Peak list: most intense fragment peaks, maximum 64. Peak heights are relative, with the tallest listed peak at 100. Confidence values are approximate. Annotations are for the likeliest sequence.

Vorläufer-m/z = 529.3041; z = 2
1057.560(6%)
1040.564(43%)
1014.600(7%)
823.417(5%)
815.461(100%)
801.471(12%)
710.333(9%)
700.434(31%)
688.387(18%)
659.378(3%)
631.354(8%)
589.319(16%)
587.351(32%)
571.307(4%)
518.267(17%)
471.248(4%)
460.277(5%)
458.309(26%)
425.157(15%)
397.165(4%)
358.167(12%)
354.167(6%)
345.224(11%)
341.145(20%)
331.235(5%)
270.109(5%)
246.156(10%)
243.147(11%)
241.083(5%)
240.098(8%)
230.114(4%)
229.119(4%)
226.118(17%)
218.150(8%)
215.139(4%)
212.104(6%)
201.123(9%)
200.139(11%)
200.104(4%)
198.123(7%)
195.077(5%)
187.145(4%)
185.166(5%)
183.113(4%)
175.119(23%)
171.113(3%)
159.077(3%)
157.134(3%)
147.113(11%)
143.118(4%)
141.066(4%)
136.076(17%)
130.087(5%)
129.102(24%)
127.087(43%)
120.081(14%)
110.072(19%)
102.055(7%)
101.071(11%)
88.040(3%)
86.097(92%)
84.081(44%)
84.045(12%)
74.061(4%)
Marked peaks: 175.119 (y(1)); 246.156 (y(2)); 345.224 (y(3)); 458.309 (y(4)); 587.351 (y(5)); 700.434 (y(6)); 815.461 (y(7)); 243.147 (b(2)); 226.118 (b(2)-NH3); 341.145 (b(3)-NH3); 143.118 (internal-VA-CO); 171.113 (internal-VA); 201.123 (internal-DL-CO); 229.119 (internal-DL); 471.248 (internal-DLEI); 84.045 (imm E-H2O); 86.097 (imm L/I); 88.040 (imm D); 102.055 (imm E)
What it could be:
- AK[Carbamyl]DLEIVAR [moderate]
- [Carbamyl]-AKDLEIVAR [very weak]
Measured neutral mass: 1056.594 Da

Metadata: Material from Pseudomonas aeruginosa BWHPSA046 was analysed. Conditions of this sample: strain: PAO1; material: total cell lysate; extract: streptavidin enrichment of desthiobiotin-clicked proteins. Cleavage enzyme: trypsin. Run on Q Exactive Plus. Multiply charged fragments may be listed at their singly charged m/z, since the data were charge-deconvoluted.